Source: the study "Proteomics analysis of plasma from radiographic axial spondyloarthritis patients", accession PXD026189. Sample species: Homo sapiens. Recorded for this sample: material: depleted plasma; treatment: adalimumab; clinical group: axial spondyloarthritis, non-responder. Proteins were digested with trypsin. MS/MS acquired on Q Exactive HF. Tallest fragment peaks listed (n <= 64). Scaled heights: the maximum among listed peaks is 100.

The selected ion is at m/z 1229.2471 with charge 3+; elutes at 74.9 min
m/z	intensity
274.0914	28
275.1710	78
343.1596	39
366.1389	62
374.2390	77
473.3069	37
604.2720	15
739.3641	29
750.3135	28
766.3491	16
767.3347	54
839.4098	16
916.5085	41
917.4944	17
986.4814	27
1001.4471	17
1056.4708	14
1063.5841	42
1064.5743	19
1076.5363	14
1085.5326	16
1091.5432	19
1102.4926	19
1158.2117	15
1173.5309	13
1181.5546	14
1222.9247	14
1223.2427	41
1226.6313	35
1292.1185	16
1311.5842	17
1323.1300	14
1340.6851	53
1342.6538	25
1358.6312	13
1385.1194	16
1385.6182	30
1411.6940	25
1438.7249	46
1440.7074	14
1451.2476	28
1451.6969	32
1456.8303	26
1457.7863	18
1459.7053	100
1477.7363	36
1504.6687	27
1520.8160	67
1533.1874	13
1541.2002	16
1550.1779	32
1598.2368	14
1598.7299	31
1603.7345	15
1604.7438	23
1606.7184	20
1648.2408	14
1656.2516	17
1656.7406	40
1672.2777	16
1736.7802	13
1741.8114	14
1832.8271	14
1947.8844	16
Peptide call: NVQ(+0.98)FNYPHTSVTDVTQNNFHNYFGGSEIVVAGK picked at isotope +1
Confidence: good
Calculated mass: 3683.7281 Da
Intensity explained: 57%
Bond coverage: 17 of 32
Protein match: Inter-alpha-trypsin inhibitor heavy chain H2 (ITIH2, P19823)
Species: Homo sapiens
Order not fixed by the main ion series: N1-Q3, F4-N5, P7-H8, S10-D13, T15-Q16, N17-F19, G24-E27, A31-K33
Fragment matches: y(3) 275.1710, y(4) 374.2390, y(5) 473.3069, y(10) 916.5085, y(11) 1063.5841, y(12) 1226.6313, y(13) 1340.6851, y(14) 1477.7363, y(24)++ 1292.1185, y(25)++ 1342.6538, y(27)++ 1459.7053, b(3) 343.1596, b(5) 604.2720, b(6) 767.3347, b(8) 1001.4471, b(9) 1102.4926, b(13) 1504.6687, b(14) 1603.7345, b(16) 1832.8271, b(22)++ 1311.5842, b(23)++ 1385.1194, b(27)++ 1550.1779, b(28)++ 1606.7184, b(29)++ 1656.2516, b(6)-NH3 750.3135, prec-NH3+++ 1223.2427, b(23)++ M+1 1385.6182, b(14) M+1 1604.7438, b(29)++ M+1 1656.7406